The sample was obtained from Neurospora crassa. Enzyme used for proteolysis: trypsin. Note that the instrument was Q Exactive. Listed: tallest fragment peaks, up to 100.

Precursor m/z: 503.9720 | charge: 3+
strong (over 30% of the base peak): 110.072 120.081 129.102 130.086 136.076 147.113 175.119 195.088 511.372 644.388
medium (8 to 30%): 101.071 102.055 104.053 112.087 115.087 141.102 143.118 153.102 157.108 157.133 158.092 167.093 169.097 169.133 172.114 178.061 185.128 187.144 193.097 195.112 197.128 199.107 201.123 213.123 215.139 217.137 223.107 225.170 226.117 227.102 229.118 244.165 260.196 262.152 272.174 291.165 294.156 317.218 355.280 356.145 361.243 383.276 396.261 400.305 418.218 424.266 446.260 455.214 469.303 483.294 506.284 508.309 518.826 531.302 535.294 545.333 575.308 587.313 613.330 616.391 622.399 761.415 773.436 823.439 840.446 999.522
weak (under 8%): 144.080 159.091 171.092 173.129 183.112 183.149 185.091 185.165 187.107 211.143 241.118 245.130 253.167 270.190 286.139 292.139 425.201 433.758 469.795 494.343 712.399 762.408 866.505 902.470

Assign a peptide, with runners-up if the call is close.
RIIKPEEVVEGLK 99%

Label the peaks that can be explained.
E immonium (102.055), R-NH3 immonium (112.087), y1-H2O (129.102), y1-NH3 (130.086), y1 (147.113), b2-NH3 (253.167), y2 (260.196), b2 (270.190), internal VEG (286.139), y3 (317.218), a3 (355.280), internal PEE (356.145), b3 (383.276), b7^2 (433.758), y4 (446.260), internal PEEV (455.214), b8^2 (483.294), b4-NH3 (494.343), b4 (511.372), y5 (545.333), y6 (644.388), y7 (773.436), b7 (866.505), y8 (902.470), y9 (999.522)

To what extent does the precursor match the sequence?
Theoretical m/z 503.9715; mass error +1.0 ppm.

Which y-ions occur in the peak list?
y1, y2, y3, y4, y5, y6, y7, y8 and y9.

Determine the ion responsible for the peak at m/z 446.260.
The peak at m/z 446.260 is assigned to y4, which represents the last 4 residues (EGLK), charge 1+.